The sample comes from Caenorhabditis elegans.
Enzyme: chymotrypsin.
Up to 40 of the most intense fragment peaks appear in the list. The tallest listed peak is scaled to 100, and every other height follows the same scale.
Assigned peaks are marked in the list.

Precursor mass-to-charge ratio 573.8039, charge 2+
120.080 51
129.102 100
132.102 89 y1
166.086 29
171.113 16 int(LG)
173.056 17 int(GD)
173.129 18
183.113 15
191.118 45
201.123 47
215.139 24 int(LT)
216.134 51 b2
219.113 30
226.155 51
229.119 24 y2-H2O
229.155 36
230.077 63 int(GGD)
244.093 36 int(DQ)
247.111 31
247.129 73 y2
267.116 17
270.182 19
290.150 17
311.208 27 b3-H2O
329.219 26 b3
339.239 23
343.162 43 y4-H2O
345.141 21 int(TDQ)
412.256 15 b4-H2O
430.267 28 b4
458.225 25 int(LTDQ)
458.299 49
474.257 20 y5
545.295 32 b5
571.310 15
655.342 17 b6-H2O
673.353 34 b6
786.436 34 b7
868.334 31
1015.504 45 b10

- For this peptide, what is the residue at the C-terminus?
  L/I, that is, leucine or isoleucine.

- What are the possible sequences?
  SKLTDQLGGDL
Estimated confidence: high, 99%

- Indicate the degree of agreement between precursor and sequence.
  Against the calculated m/z of 573.8037, the error is +0.4 ppm.

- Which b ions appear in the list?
  b2, b3, b4, b5, b6, b7 and b10.

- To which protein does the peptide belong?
  C-CAP/cofactor C-like domain-containing protein (cas-1, Q95YA9), residues 771 to 781.